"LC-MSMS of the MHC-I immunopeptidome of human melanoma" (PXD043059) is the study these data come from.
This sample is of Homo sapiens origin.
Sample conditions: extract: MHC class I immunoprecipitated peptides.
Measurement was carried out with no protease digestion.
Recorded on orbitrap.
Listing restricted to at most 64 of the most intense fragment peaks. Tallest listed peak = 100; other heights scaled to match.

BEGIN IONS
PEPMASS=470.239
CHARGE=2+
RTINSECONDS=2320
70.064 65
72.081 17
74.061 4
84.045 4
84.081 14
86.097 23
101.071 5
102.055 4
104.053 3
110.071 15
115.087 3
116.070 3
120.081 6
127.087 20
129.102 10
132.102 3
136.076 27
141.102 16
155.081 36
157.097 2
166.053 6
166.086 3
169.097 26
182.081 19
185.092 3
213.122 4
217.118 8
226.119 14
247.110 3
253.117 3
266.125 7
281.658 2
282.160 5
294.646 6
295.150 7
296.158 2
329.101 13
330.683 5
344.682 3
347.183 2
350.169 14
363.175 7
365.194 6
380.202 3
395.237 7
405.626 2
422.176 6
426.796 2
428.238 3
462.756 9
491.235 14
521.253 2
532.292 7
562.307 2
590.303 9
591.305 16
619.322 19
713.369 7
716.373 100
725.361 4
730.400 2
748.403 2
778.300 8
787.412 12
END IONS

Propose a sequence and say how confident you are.
PQHQVPAY
Chance of being right: 99%

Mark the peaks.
{"70.06": "Imm-P", "136.08": "Imm-Y", "182.08": "y1", "72.08": "Imm-V", "110.07": "Imm-H", "350.17": "y3", "491.24": "b4", "226.12": "b2", "590.30": "b5", "363.18": "b3", "365.19": "HQV internal", "101.07": "Imm-Q", "84.05": "Imm-Q-17", "253.12": "y2", "562.31": "a5"}